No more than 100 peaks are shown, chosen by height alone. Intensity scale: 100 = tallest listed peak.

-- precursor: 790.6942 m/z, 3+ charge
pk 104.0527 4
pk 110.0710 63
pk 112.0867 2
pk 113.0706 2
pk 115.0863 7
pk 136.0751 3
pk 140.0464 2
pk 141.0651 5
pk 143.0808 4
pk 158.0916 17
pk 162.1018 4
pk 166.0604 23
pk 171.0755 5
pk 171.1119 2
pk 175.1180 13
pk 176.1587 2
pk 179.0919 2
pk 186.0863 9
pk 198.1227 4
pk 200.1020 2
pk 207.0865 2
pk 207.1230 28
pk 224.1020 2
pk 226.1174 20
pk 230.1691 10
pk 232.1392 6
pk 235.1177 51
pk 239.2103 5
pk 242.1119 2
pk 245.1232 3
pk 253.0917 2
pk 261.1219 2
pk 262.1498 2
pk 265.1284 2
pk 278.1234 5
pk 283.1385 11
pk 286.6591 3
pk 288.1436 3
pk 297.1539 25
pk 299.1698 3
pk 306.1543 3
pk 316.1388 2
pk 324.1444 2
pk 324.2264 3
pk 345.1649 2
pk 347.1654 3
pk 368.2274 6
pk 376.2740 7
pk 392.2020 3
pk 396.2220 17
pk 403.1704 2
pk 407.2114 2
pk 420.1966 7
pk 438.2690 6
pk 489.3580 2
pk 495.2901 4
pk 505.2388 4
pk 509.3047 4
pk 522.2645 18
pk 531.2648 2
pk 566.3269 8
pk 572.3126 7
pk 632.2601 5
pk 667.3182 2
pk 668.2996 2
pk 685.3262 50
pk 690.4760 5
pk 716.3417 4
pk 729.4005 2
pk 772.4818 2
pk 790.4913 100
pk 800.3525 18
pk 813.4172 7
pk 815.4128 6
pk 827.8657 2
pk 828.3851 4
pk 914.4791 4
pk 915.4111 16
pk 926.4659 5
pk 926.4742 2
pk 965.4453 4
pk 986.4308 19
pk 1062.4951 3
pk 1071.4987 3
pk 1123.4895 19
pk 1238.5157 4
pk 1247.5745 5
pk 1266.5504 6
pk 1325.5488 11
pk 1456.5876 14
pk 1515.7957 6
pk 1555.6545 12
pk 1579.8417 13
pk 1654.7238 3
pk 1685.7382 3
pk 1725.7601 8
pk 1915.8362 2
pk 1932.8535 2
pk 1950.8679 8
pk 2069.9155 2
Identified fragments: imm(M) (104.0527); imm(H) (110.0710); imm(R-NH3) (112.0867); imm(Y) (136.0751); a2+ (158.0916); AV internal (171.1119); y1+ (175.1180); b2+ (186.0863); PQ-CO internal (198.1227); QA internal (200.1020); PH-CO internal (207.1230); PQ internal (226.1174); PH internal (235.1177); y2-NH3+ (245.1232); DH internal (253.0917); YP internal (261.1219); y2+ (262.1498); b3-H2O+ (265.1284); b3+ (283.1385); PQA internal (297.1539); QAV internal (299.1698); APH internal (306.1543); HW internal (324.1444); a4+ (392.2020); PQAV internal (396.2220); b4-NH3+ (403.1704); b4+ (420.1966); PQAVV internal (495.2901); y4-NH3+ (505.2388); y4+ (522.2645); PHPQA internal (531.2648); y5-H2O+ (667.3182); y5-NH3+ (668.2996); y5+ (685.3262); b7+ (716.3417); y6+ (800.3525); b8+ (815.4128); y13++ (827.8657); b9+ (914.4791); y7+ (986.4308); y8+ (1123.4895); y9+ (1238.5157); b12+ (1247.5745); y10+ (1325.5488); y11+ (1456.5876); y12+ (1555.6545); y13+ (1654.7238); b15+ (1685.7382); y14+ (1725.7601); y16-H2O+ (1932.8535); y16+ (1950.8679); y17-H2O+ (2069.9155)
Best candidate: NAPHPQAVVMSDHWDYPYSR
Match confidence: near certain
Modifications: none
Elemental formula: C106H148N30O31S
Calculated mass: 2369.0647 Da
Share of listed intensity explained: 61%
Backbone bonds with an ion: 16 of 19
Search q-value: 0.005
From protein: glycine dehydrogenase (aminomethyl-transferring) (NEMVEDRAFT_v1g173380, A7SR35)
Location: 499-518
Taxon: Nematostella vectensis
Measured neutral mass: 2369.061 Da
Order not fixed by the main ion series: N1-A2, P5-Q6, P17-Y18

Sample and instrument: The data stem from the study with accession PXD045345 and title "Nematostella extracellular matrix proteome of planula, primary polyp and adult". Organism of origin: Nematostella vectensis. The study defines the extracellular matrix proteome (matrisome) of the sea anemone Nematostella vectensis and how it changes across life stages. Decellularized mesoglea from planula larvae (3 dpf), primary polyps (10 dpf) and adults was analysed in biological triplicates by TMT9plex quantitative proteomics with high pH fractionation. The digestion used trypsin. What were the spectra measured on? Q Exactive.